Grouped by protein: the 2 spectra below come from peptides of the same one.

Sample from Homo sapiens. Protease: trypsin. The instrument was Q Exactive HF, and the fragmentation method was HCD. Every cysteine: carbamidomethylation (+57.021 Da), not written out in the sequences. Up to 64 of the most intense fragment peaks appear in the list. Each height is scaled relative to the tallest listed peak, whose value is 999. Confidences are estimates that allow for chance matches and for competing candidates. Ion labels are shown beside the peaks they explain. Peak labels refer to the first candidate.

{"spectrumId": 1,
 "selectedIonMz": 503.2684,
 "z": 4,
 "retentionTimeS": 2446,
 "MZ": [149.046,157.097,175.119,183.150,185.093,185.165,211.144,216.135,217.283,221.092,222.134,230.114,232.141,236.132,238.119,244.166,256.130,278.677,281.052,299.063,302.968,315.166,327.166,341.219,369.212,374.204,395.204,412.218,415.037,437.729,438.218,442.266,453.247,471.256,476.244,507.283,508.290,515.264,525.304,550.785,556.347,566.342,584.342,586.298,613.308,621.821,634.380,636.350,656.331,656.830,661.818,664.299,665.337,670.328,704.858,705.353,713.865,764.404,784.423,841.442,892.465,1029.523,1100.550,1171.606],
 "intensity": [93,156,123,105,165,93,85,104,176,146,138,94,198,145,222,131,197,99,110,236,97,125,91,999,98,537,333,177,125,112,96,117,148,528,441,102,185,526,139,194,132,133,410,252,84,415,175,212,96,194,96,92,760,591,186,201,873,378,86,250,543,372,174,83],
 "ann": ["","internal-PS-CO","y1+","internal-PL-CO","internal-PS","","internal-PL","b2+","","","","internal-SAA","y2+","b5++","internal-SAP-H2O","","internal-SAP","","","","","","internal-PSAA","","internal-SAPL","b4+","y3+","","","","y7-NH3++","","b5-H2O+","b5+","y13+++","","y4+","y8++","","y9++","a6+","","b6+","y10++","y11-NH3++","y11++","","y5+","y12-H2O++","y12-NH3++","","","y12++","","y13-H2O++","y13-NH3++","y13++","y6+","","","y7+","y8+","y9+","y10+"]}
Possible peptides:
* SKSAPLPSAAAHQQQLYGR (secure)
Further peaks fit a co-eluting peptide: YGINTDPPK (2+), giving 221.09: b2+; 244.17: y2+; 341.22: y3+; 664.30: b6+; 784.42: y7+; 841.44: y8+

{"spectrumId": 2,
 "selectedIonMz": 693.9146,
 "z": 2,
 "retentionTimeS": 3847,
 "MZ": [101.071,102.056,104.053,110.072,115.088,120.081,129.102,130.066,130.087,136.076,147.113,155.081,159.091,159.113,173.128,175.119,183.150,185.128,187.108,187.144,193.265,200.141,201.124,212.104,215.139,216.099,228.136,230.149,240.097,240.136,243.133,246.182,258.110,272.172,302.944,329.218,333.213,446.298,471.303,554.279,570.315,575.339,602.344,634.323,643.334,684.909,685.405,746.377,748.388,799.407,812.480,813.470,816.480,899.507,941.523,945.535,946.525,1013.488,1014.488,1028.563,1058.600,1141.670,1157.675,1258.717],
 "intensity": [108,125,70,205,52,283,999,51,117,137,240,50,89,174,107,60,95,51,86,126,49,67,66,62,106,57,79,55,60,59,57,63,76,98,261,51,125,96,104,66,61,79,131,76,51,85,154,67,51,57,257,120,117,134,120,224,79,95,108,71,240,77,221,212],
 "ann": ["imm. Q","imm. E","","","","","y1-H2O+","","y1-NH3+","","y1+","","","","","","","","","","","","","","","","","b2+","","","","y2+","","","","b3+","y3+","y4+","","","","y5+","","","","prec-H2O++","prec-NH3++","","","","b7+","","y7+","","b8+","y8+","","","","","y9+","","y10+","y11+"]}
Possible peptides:
* KTVLEQLELSVK (secure)

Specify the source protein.
Histone acetyltransferase KAT6A (KAT6A, Q92794).